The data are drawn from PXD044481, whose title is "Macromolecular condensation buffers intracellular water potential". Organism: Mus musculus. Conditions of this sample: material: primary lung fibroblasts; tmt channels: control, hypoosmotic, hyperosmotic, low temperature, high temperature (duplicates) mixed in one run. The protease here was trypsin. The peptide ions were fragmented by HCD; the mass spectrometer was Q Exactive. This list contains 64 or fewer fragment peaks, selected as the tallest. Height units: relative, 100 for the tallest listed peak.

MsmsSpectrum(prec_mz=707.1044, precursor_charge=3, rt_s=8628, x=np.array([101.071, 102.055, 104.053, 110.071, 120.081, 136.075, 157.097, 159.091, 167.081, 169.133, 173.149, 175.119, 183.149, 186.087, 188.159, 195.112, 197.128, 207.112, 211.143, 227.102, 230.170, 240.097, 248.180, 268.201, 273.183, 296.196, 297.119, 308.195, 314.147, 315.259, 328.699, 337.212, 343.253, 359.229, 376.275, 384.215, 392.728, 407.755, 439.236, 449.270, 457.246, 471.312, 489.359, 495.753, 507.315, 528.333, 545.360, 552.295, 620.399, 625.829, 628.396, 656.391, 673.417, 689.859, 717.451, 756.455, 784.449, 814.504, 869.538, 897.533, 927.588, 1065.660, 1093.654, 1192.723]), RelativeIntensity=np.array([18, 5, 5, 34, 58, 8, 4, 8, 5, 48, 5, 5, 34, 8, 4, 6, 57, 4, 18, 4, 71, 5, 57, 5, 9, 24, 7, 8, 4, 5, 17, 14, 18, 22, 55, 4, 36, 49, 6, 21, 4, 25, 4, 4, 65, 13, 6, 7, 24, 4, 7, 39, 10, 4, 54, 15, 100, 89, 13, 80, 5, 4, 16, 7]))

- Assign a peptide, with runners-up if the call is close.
  [TMT6plex]-LQGQQLPVVLPPIMK[TMT6plex] (firm, 99%)

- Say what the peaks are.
  immonium Q = 101.071, immonium M = 104.053, int(PV-CO) = 169.133, int(LP-CO) = 183.149, int(QG) = 186.087, int(PP) = 195.112, int(PV) = 197.128, int(LP) = 211.143, intact tag = 230.170, int(PVV) = 296.196, int(LPP) = 308.195, int(QGQ) = 314.147, a1 = 315.259, b1 = 343.253, y4++ = 359.229, y1 = 376.275, y5++ = 407.755, int(PPIM) = 439.236, b2 = 471.312, y2 = 507.315, b3 = 528.333, y3 = 620.399, a4 = 628.396, b4 = 656.391, y4 = 717.451, a5 = 756.455, b5 = 784.449, y5 = 814.504, a6 = 869.538, b6 = 897.533, y6 = 927.588, a8 = 1065.660, b8 = 1093.654, b9 = 1192.723

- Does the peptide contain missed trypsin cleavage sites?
  Count: 0.

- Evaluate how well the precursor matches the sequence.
  The computed m/z is 707.1074; the error is therefore -4.3 ppm.

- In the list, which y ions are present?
  y1, y2, y3, y4, y5 and y6.